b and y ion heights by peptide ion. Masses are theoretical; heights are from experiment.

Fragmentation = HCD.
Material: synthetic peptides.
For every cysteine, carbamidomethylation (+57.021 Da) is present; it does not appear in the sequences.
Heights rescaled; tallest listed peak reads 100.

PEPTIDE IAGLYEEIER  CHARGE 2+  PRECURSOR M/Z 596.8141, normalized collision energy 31
175.119: 38 y1
185.128: 72 b2
242.150: 77 b3
304.162: 8 y2
355.234: 5 b4
417.246: 12 y3
419.701: 9 y6^2
476.243: 2 y7^2
504.753: 1 y8^2
540.272: 1 y9^2
546.288: 27 y4
647.340: 1 b6
675.331: 38 y5
776.383: 1 b7
838.394: 94 y6
951.478: 17 y7
1008.500: 100 y8
1079.537: 54 y9

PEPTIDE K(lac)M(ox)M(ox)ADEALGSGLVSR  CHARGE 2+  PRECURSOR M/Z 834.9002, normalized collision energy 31
175.119: 54 y1
262.151: 48 y2
348.159: 86 b2
361.219: 24 y3
474.303: 4 y4
495.194: 31 b3
531.325: 18 y5
566.231: 25 b4
618.357: 32 y6
661.324: 9 y13^2
675.378: 100 y7
681.258: 9 b5
734.842: 6 y14^2
788.462: 42 y8
810.301: 14 b6
859.500: 31 y9
881.338: 9 b7
988.542: 53 y10
994.422: 1 b8
1103.569: 52 y11
1138.475: 3 b10
1174.606: 42 y12
1308.581: 3 b12
1321.642: 29 y13
1407.649: 2 b13
1468.677: 3 y14

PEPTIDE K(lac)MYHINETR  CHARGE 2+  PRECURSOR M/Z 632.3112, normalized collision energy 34
175.119: 100 y1
332.164: 37 b2
495.227: 34 b3
632.286: 19 b4
632.336: 38 y5

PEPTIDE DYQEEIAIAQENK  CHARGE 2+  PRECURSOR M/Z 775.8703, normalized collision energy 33
147.113: 53 y1
261.156: 51 y2
279.098: 55 b2
390.198: 15 y3
407.156: 28 b3
518.257: 23 y4
536.199: 21 b4
589.294: 100 y5
702.378: 29 y6
773.415: 67 y7
886.499: 22 y8

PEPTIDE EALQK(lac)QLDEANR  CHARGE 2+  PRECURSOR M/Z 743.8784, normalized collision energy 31
175.119: 100 y1
201.087: 32 b2
289.162: 11 y2
314.171: 10 b3
360.199: 17 y3
442.248: 19 b7^2
489.242: 23 y4
523.267: 9 y8^2
564.283: 22 b9^2
587.297: 8 y9^2
604.269: 38 y5
642.346: 10 b5
643.839: 9 y10^2
679.357: 5 y11^2
717.353: 47 y6
770.404: 1 b6
845.411: 69 y7
883.488: 4 b7
998.515: 2 b8
1045.527: 51 y8
1173.586: 27 y9
1286.670: 5 y10
1312.638: 1 b11
1357.707: 4 y11

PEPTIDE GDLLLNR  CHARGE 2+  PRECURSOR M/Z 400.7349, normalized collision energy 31
173.056: 12 b2
175.119: 30 y1
286.140: 31 b3
289.162: 17 y2
314.711: 1 y5^2
372.224: 1 y6^2
399.224: 4 b4
402.246: 100 y3
512.308: 1 b5
515.330: 68 y4
626.351: 1 b6
628.414: 22 y5

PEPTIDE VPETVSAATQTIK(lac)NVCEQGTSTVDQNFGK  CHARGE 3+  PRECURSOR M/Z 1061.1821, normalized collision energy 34
147.113: 56 y1
204.134: 69 y2
351.203: 47 y3
427.219: 43 b4
465.246: 45 y4
593.304: 61 y5
708.331: 100 y6
755.393: 60 b8
908.447: 68 y8
950.970: 29 b17^2
995.479: 46 y9
1085.547: 51 b11
1153.548: 88 y11
1198.631: 37 b12

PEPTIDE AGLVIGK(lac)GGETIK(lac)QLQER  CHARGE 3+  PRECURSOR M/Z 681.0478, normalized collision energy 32
129.066: 4 b2
175.119: 38 y1
242.150: 69 b3
273.156: 3 y4^2
304.162: 22 y2
337.185: 2 y5^2
341.218: 48 b4
356.224: 4 b7^2
432.220: 40 y3
437.243: 21 y6^2
454.302: 9 b5
493.785: 6 y7^2
511.324: 5 b6
544.309: 4 y8^2
545.304: 42 y4
584.832: 1 b12^2
665.852: 1 y11^2
673.363: 87 y5
711.440: 15 b7
825.483: 3 b9
850.963: 3 y14^2
873.479: 100 y6
954.525: 9 b10
986.563: 19 y7
1055.573: 9 b11
1087.611: 12 y8
1168.657: 6 b12
1216.653: 4 y9
1273.675: 5 y10
1330.696: 17 y11
1368.773: 1 b13
1496.832: 1 b14

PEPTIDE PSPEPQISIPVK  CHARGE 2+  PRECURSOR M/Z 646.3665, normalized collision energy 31
147.113: 55 y1
185.092: 56 b2
246.181: 6 y2
282.145: 16 b3
343.234: 63 y3
411.187: 17 b4
441.276: 75 y8^2
456.318: 2 y4
505.798: 2 y9^2
508.240: 4 b5
543.350: 21 y5
554.324: 31 y10^2
597.840: 2 y11^2
636.299: 7 b6
656.434: 11 y6
749.383: 11 b7
784.493: 3 y7
836.415: 6 b8
881.545: 100 y8
949.499: 17 b9
1010.588: 9 y9
1107.641: 35 y10
1194.673: 10 y11

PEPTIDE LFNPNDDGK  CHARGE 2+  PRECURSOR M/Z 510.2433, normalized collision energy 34
147.113: 12 y1
204.134: 15 y2
261.160: 27 b2
319.161: 14 y3
323.146: 10 y6^2
375.203: 4 b3
380.167: 1 y7^2
434.188: 15 y4
548.231: 16 y5
645.284: 100 y6
759.327: 55 y7
906.395: 16 y8

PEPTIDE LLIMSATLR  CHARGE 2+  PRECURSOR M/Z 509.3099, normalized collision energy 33
175.119: 15 y1
227.175: 63 b2
288.203: 2 y2
340.259: 7 b3
389.251: 3 y3
460.288: 7 y4
547.320: 60 y5
678.360: 86 y6
791.444: 100 y7
904.528: 15 y8

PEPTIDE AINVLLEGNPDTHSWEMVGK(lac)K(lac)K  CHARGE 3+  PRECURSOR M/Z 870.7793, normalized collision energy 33
147.113: 15 y1
185.128: 38 b2
299.171: 100 b3
347.229: 38 y2
398.240: 59 b4
511.324: 16 b5
547.345: 10 y3
604.366: 51 y4
624.408: 4 b6
687.348: 3 y10^2
687.854: 5 b13^2
703.435: 16 y5
737.872: 9 y11^2
753.451: 3 b7
834.475: 18 y6
843.911: 39 y13^2
900.933: 5 y14^2
929.444: 34 y15^2
963.518: 14 y7
993.965: 22 y16^2
1050.507: 29 y17^2
1107.049: 22 y18^2
1149.597: 18 y8
1156.583: 5 y19^2
1213.605: 4 y20^2
1236.629: 35 y9
1237.642: 18 b12
1373.688: 17 y10
1374.701: 11 b13
1474.736: 10 y11
1589.763: 4 y12
1686.816: 14 y13

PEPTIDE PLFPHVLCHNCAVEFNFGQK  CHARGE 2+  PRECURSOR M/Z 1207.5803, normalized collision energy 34
147.113: 37 y1
211.144: 100 b2
332.193: 38 y3
358.213: 30 b3
479.261: 31 y4
592.324: 41 b5
740.373: 26 y6

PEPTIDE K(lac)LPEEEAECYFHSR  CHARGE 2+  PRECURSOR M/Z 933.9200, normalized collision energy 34
175.119: 100 y1
262.151: 32 y2
314.207: 27 b2
399.210: 39 y3
546.278: 29 y4
579.753: 13 b9^2
709.342: 28 y5